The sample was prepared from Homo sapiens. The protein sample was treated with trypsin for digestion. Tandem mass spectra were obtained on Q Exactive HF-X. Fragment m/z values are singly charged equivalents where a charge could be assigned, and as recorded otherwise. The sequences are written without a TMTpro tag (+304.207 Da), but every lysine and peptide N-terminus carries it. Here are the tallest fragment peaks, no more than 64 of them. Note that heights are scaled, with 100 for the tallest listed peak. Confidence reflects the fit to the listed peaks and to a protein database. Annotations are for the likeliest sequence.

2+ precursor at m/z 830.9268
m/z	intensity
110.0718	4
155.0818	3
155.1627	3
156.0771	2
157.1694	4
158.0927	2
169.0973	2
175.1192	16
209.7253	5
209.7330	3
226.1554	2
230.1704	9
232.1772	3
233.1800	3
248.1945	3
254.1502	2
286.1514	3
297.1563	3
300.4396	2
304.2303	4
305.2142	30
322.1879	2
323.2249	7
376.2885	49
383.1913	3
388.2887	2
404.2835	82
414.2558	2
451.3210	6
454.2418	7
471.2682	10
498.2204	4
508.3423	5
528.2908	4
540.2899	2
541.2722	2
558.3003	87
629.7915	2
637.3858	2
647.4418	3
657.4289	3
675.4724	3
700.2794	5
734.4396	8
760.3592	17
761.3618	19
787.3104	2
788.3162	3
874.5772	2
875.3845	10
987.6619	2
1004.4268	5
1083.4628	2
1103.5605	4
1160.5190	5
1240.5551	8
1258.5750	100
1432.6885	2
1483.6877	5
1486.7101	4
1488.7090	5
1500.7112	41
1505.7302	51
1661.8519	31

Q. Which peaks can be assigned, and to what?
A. 155.0818 internal-PG; 158.0927 y1-NH3; 169.0973 internal-PA; 175.1192 y1; 254.1502 internal-PGV; 286.1514 y2-NH3; 297.1563 internal-PAQ; 305.2142 cleaved tag; 376.2885 a1; 383.1913 internal-PGVE; 404.2835 b1; 454.2418 y4-NH3; 471.2682 y4; 498.2204 internal-PGVEN[Deamidated]; 540.2899 y5-H2O; 541.2722 y5-NH3; 558.3003 y5; 657.4289 b4; 760.3592 y7; 875.3845 y8; 1004.4268 y9; 1103.5605 b8; 1160.5190 y11; 1240.5551 y12-NH3

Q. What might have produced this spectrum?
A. VPGVEN[Deamidated]SDSPAQR
Assignment confidence: 99%

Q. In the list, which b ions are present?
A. b1, b4 and b8.

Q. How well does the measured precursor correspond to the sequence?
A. m/z calculated: 830.9267. Resulting error: +0.1 ppm.